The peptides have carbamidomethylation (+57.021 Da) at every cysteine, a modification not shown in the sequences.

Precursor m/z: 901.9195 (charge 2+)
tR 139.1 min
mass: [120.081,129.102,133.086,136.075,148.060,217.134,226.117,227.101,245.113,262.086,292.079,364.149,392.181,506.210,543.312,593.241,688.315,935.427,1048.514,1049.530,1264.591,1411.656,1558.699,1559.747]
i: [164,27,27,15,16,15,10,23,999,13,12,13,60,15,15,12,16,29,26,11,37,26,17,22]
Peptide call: DKVSLTCMITDFFPE
ID confidence: very strong
Elemental formula: C80H123N17O26S2 | Mass error: -1.2 ppm | Explained intensity: 90% | Cleavage: one end was not made by the enzyme
Fragment assignments: {"y(1)+": 148.060, "y(2)+": 245.113, "y(3)+": 392.181, "b(5)+": 543.312, "b(8)+": 935.427, "b(9)+": 1048.514, "b(11)+": 1264.591, "b(12)+": 1411.656, "b(2)-H2O+": 226.117, "b(2)-NH3+": 227.101, "int(TC)": 262.086, "int(CM)": 292.079, "int(TDF)": 364.149, "int(LTCM)": 506.210, "imm(F)": 120.081}

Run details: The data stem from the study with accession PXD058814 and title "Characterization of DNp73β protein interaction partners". Species sampled: Homo sapiens. Conditions of this sample: strain: Saos-2; material: cells; genotype: adenoviral overexpression of DNp73beta; extract: co-immunoprecipitate. Enzyme used for proteolysis: trypsin. Setup: Q Exactive HF, HCD.